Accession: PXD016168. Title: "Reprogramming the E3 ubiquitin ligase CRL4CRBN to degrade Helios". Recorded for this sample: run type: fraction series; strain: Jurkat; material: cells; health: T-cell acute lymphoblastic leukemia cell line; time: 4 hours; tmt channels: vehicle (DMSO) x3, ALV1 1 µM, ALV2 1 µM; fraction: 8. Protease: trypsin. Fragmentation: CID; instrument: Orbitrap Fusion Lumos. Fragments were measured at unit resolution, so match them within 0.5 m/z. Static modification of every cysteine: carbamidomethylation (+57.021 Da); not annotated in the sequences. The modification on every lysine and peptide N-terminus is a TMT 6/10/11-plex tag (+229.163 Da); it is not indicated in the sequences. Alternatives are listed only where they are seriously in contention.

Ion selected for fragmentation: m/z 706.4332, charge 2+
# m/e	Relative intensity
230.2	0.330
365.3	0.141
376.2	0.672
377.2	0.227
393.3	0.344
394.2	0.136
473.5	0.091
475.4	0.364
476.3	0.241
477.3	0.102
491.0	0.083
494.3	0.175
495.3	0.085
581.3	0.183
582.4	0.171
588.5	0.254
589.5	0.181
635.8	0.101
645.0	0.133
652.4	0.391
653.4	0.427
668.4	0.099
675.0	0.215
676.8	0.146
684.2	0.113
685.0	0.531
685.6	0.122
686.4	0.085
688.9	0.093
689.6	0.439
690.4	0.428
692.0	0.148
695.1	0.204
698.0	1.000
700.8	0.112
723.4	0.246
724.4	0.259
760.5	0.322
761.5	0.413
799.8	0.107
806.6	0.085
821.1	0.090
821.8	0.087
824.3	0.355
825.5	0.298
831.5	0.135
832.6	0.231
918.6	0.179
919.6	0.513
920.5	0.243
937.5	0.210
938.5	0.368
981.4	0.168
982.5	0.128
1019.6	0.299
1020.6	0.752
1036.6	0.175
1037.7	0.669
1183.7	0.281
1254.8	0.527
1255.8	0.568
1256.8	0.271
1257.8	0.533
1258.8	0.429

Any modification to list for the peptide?
None.

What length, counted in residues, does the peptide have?
Its length is 9 residues.

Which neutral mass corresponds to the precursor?
1410.852 Da, i.e. (m/z − 1.00728) × 2.

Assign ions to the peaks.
{"376.2": "y1 +K", "475.4": "y2 +V", "588.5": "y3 +L", "689.6": "y4 +T", "760.5": "y5 +A", "831.5": "y6 +A", "918.6": "y7 +S", "1019.6": "y8 +T", "393.3": "b1 +Y", "494.3": "b2 +T", "581.3": "b3 +S", "652.4": "b4 +A", "723.4": "b5 +A", "824.3": "b6 +T", "937.5": "b7 +L", "1036.6": "b8 +V", "365.3": "a1", "377.2": "y1 isotope"}

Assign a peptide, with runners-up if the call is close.
YTSAATLVK
Match probability: 99%
Not ruled out: n/a

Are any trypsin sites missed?
No missed cleavages.

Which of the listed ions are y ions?
y1, y2, y3, y4, y5, y6, y7 and y8.

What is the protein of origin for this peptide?
T cell receptor alpha variable 8-2 (TRAV8-2, A0A0B4J237), residues 69 to 77 (shared; other genes: 1).